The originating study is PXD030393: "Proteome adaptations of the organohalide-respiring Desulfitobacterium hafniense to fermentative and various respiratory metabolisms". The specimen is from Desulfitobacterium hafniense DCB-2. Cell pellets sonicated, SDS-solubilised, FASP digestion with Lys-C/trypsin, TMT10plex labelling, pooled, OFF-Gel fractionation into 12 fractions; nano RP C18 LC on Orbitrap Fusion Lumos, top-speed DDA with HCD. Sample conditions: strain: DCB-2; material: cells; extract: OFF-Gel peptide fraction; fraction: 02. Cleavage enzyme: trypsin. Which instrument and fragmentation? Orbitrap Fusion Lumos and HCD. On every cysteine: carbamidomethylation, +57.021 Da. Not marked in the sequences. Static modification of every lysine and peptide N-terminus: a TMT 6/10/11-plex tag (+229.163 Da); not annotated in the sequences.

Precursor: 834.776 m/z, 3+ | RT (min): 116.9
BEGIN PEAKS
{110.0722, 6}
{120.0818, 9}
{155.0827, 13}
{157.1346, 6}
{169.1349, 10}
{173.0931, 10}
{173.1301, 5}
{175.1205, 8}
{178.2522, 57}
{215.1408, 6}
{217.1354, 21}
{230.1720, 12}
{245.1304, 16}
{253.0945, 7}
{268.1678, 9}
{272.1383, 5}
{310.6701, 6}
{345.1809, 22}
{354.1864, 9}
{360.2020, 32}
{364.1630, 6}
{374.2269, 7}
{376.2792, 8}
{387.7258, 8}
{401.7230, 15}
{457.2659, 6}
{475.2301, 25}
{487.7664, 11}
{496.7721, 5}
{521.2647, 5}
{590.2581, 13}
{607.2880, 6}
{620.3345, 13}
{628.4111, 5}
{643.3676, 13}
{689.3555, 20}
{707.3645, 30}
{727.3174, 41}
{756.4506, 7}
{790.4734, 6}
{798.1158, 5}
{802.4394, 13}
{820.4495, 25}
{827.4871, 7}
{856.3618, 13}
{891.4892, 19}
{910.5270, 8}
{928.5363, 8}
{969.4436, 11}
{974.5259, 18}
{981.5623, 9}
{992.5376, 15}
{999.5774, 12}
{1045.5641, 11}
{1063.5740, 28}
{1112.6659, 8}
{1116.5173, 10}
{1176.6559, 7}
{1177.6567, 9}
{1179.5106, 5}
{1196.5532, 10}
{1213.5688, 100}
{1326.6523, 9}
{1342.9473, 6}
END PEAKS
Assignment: QM[Dioxidation]VSIATALIPFLEHDDANR
Confidence: 90%
Chemical formula: C106[13C]4H177N28[15N]O35S
Calculated mass: 2501.2787 Da
Intensity explained: 67%
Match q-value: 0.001
From protein: DNA-directed RNA polymerase subunit beta (rpoB, B8G1V8)
Protein positions: 527-546
Species: Desulfitobacterium hafniense
Measured neutral mass: 2501.306 Da
Residues whose order the peaks leave open: Q1-M2, A18-N19
Matched peaks:
1213.5688  y10
727.3174  y6
360.2020  y3
707.3645  b4
1063.5740  b8
820.4495  b5
475.2301  y4
217.1354  int(PF-CO)
689.3555  b4-H2O
891.4892  b6
974.5259  b7-H2O
245.1304  int(PF)
992.5376  b7
856.3618  y7
590.2581  y5
620.3345  b3
155.0827  int(AT-H2O)
802.4394  b5-H2O
230.1720  cleaved tag
1045.5641  b8-H2O
969.4436  y8
1116.5173  y9
1196.5532  y10-NH3
173.0931  int(AT)
1177.6567  b9 M+1
1326.6523  y11
120.0818  imm. F
175.1205  y1
1176.6559  b9
253.0945  int(HD)
110.0722  imm. H
364.1630  y6^2
607.2880  y10^2
521.2647  b2
272.1383  y2-NH3